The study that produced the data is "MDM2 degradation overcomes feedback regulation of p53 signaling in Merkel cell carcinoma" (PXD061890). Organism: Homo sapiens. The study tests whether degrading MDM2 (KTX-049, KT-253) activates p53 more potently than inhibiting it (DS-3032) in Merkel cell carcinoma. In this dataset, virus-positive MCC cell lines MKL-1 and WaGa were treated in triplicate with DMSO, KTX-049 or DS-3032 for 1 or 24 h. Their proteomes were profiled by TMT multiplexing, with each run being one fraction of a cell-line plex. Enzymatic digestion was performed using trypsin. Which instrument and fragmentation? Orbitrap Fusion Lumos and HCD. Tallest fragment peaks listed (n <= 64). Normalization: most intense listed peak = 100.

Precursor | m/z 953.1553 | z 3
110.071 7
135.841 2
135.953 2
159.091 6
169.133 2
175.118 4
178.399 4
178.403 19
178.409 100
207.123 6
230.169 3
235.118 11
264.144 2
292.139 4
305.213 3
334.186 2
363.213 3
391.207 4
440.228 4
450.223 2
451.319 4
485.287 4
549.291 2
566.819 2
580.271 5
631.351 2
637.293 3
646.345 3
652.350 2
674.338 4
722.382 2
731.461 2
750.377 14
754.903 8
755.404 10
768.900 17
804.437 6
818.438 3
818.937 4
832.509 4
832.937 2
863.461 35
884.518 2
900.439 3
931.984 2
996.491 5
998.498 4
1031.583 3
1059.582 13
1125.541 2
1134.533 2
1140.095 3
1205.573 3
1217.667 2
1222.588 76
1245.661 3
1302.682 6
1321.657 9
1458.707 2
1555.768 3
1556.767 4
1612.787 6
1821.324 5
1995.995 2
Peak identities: 175.12 y1 +R | 996.49 y9 | 1125.54 y10 +E | 1222.59 y11 +P | 1321.66 y12 +V | 1458.71 y13 +H | 1555.77 y14 +P | 1612.79 y15 +G | 580.27 b2 +[TMTpro]-C[Carbamidomethyl]N[Deamidated] | 637.29 b3 +G | 750.38 b4 +L | 863.46 b5 +L | 1059.58 b7 +PV | 1245.66 b8 +W | 1302.68 b9 +G | 768.90 b11^2 +PH | 818.44 b12^2 +V | 722.38 a4 | 1031.58 a7 | 1217.67 a8 | 207.12 int PH-CO | 235.12 int PH | 292.14 int GPH | 334.19 int PHV | 391.21 int GPHV | 440.23 int PVWG | 674.34 int PVWGPH | 110.07 Imm-H | 159.09 Imm-W | 305.21 cleaved tag | 818.94 b12^2 isotope | 1556.77 y14 isotope
Suggested sequence: [TMTpro]-C[Carbamidomethyl]N[Deamidated]GLLPVWGPHVPESAFATC[Carbamidomethyl]LAR (near certain)
Precursor error: +2.3 ppm | Explained intensity: 56% | Backbone bonds with an ion: 13 of 22 | Measured neutral mass: 2856.444 Da | Order not shown by the fragments: C1-N2, P6-V7, S15-A22